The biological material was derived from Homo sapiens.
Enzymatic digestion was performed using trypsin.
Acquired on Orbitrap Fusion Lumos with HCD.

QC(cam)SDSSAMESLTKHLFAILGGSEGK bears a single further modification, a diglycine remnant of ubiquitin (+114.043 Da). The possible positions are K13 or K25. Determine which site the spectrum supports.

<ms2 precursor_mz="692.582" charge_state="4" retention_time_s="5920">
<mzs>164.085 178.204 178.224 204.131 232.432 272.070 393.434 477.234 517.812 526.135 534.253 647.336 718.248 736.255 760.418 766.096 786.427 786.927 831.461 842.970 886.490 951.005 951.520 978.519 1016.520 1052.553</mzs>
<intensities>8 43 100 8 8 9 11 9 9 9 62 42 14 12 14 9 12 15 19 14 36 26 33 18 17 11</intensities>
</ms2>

Localization to K13 is in line with y7 at 647.336, y9 at 831.461 and y10 at 978.519; localization to K25 is not. The modification sits at K13, so the peptide is QC(cam)SDSSAMESLTK(gg)HLFAILGGSEGK.

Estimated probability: 99%
Annotated peaks: 204.131 (y2); 477.234 (y5); 534.253 (y6); 647.336 (y7); 760.418 (y8); 831.461 (y9); 978.519 (y10); 786.427 (y14++); 842.970 (y15++); 886.490 (y16++); 951.005 (y17++); 1016.520 (y18++); 736.255 (b7); 272.070 (b2-NH3); 718.248 (b7-H2O); 786.927 (y14++ 13C)